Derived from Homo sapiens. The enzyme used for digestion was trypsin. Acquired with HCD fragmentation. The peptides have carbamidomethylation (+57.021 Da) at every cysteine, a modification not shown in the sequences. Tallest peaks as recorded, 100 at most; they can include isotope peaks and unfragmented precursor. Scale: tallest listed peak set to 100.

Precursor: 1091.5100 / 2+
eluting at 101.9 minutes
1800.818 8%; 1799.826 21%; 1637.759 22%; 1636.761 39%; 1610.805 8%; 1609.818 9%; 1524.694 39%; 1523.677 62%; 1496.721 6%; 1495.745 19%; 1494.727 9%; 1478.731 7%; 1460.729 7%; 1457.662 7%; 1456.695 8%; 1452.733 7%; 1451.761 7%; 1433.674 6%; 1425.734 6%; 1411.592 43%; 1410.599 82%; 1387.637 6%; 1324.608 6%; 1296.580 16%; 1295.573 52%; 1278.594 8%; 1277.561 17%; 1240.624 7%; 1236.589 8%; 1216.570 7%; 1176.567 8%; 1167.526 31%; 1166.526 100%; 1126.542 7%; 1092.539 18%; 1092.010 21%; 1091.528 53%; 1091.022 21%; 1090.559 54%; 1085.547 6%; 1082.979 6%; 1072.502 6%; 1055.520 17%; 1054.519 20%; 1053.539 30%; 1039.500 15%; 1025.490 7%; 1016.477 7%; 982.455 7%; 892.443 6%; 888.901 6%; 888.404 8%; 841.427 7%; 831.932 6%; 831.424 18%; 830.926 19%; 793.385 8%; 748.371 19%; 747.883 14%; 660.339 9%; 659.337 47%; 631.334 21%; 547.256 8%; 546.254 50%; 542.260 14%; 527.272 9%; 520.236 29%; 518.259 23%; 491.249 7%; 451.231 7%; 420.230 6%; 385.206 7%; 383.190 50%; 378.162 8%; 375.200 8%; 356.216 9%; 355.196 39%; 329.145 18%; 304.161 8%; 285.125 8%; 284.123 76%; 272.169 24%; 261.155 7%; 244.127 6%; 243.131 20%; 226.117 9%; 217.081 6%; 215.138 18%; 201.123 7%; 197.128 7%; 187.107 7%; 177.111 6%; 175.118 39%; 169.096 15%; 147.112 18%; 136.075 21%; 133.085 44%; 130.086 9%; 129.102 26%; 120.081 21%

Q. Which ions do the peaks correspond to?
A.
y1	175.118
y2	304.161
y4	520.236
y8	982.455
y10	1166.526
y11	1295.573
y12	1410.599
y13	1523.677
y14	1636.761
y15	1799.826
b2	169.096
b3	284.123
b4	383.190
b5	546.254
b6	659.337
b9	1016.477
y11-H2O	1277.561
a4	355.196
a5	518.259
int SE	217.081
int DVY	378.162
int DVYL	491.249
imm. Y	136.075
b3+i	285.125
b5+i	547.256
b6+i	660.339
y10+i	1167.526
y11+i	1296.580
y12+i	1411.592
y14+i	1637.759
y15+i	1800.818

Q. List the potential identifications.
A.
#1 PADVYLIDEPSAYLDSEQ(deam)R: 99%

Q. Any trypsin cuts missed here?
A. None.

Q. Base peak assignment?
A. m/z 1166.526, ion y10, the last 10 residues (PSAYLDSEQR), charge 1+.

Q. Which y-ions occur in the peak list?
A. y1, y2, y4, y8, y10, y11, y12, y13, y14 and y15.

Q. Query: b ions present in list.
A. b2, b3, b4, b5, b6 and b9.